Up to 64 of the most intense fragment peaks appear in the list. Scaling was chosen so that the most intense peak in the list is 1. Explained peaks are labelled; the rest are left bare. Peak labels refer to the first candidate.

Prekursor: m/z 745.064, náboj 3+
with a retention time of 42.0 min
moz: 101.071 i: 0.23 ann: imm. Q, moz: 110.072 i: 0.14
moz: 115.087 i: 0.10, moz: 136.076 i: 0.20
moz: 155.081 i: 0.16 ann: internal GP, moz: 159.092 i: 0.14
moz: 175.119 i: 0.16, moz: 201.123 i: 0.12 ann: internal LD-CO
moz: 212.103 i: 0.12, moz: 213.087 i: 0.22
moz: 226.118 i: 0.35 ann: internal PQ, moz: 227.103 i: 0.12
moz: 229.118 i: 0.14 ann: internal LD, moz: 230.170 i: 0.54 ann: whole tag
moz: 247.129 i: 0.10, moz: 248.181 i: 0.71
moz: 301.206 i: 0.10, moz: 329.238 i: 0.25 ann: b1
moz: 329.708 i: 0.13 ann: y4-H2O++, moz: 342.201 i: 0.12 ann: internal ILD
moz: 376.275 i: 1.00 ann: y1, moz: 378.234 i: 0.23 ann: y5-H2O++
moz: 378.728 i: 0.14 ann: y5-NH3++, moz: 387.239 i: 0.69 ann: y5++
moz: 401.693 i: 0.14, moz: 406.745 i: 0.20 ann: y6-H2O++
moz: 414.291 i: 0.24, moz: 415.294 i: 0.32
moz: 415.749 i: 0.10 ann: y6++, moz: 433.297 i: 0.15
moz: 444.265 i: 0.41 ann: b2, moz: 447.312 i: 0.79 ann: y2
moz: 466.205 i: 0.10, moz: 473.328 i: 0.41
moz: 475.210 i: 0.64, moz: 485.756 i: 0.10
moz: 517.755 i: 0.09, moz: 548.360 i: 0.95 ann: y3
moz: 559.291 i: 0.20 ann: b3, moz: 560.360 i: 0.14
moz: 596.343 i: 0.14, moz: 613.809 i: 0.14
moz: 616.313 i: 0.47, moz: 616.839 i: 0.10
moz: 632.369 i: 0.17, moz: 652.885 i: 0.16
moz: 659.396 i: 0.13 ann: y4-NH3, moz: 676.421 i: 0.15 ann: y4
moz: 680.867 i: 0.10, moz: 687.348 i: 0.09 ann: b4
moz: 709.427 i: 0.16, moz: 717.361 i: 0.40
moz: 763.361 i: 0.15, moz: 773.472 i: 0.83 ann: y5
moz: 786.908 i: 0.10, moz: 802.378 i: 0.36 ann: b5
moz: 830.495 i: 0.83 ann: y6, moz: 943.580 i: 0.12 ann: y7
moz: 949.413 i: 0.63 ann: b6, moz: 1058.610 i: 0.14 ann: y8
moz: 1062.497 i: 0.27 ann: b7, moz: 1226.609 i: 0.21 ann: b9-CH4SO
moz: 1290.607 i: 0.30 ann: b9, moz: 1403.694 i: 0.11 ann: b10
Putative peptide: (+229.16)-VN(+0.98)DQDM(+15.99)ILDIGPQTAK(+229.16) [99%]
Mods: a TMT 6/10/11-plex tag on the N-terminus, deamidation on N2, oxidation on M6 and a TMT 6/10/11-plex tag on K16
Molecular formula: C90[13C]8H163N21[15N]2O33S
Calculated mass: 2232.1713 Da
Bonds covered: 15 of 15
Source protein: Phosphoglycerate kinase (pgk, A0A6P1ZLI5)
Residues: 282-297
Protein's organism: Oceanidesulfovibrio marinus

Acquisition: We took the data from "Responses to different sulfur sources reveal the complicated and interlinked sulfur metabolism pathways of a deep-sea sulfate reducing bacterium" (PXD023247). Origin (species): Oceanidesulfovibrio marinus. Conditions of this sample: run type: fraction series; strain: CS1; material: cells. Digested with trypsin. Acquired on Q Exactive Plus with HCD.